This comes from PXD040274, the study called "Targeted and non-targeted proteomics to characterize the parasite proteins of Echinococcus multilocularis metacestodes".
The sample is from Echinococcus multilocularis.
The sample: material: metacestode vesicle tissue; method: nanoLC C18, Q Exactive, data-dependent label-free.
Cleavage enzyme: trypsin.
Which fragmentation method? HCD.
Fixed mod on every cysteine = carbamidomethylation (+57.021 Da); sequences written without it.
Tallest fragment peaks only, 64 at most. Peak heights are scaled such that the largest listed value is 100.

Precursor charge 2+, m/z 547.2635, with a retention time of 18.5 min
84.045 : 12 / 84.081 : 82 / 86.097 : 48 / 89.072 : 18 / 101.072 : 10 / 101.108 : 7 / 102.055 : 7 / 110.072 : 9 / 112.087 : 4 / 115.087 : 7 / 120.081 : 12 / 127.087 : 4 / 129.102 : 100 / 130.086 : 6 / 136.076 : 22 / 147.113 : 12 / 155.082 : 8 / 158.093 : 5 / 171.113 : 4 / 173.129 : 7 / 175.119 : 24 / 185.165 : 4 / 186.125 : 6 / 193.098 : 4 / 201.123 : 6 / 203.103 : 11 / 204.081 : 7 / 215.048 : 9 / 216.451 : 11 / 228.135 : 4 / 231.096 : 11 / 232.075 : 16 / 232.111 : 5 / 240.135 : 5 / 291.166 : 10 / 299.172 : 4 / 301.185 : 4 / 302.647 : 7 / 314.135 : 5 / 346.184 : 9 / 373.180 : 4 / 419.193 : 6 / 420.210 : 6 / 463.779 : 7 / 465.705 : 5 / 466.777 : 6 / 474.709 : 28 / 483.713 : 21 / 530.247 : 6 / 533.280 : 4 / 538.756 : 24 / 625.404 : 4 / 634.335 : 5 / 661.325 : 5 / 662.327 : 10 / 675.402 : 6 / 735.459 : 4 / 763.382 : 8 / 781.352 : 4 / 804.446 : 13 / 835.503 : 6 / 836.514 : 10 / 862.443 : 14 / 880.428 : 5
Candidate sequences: {"ACVETIESGK": "near certain, 99%"}
PTMs: only the fixed ones
Molecular formula: C44H76N12O18S
Calculated monoisotopic mass: 1092.5121 Da
Precursor mass error: +0.3 ppm
Bond coverage: 6 of 9
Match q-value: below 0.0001
Observed mass: 1092.512 Da
Peak annotations: {"imm E-H2O": 84.045, "imm K-NH3": 84.081, "imm L/I": 86.097, "imm K": 101.108, "imm E": 102.055, "y1-H2O": 129.102, "y1-NH3": 130.086, "y1": 147.113, "y2-H2O": 186.125, "a2": 204.081, "b2": 232.075, "y3": 291.166, "y4": 420.210, "prec-NH3++": 538.756, "y6": 634.335, "y7": 763.382, "y8": 862.443}